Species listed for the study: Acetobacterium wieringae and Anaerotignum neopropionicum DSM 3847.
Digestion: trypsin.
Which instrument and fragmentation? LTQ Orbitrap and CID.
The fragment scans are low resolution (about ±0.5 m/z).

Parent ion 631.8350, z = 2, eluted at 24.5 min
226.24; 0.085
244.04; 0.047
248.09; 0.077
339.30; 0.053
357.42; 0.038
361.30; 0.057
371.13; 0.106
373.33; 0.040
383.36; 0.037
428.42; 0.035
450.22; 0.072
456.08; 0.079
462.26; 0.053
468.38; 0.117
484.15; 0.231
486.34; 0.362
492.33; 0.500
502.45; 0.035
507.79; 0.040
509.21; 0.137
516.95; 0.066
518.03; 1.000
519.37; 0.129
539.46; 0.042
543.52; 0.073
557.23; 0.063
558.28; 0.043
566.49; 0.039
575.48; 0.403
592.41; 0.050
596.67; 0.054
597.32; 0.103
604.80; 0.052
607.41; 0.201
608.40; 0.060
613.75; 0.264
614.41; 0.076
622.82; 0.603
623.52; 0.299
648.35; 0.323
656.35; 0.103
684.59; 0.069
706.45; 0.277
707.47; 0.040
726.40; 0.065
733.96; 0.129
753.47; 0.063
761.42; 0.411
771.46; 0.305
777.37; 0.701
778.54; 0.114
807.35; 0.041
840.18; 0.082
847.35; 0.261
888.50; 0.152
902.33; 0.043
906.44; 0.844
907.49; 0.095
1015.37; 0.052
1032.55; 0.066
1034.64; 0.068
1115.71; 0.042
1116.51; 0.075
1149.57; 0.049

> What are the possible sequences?
1. IDKEAVDMLTK (99%)

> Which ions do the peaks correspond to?
y(9)^2 (518.03) | y(8) (906.44) | y(7) (777.37) | precursor-H2O^2 (622.82) | y(4) (492.33) | y(10)^2 (575.48) | b(4) (486.34) | b(7) (771.46) | y(6) (706.45) | y(5) (607.41) | y(8)-H2O (888.50) | b(4)-H2O (468.38) | y(7) isotope (778.54) | b(6) (656.35) | y(8) isotope (907.49) | y(2) (248.09) | b(10) (1116.51) | y(9) (1034.64) | b(7)-H2O (753.47) | b(5) (557.23) | y(5) isotope (608.40) | y(3) (361.30) | b(3)-H2O (339.30) | y(10) (1149.57) | b(8) (902.33) | b(5)-H2O (539.46) | y(6) isotope (707.47)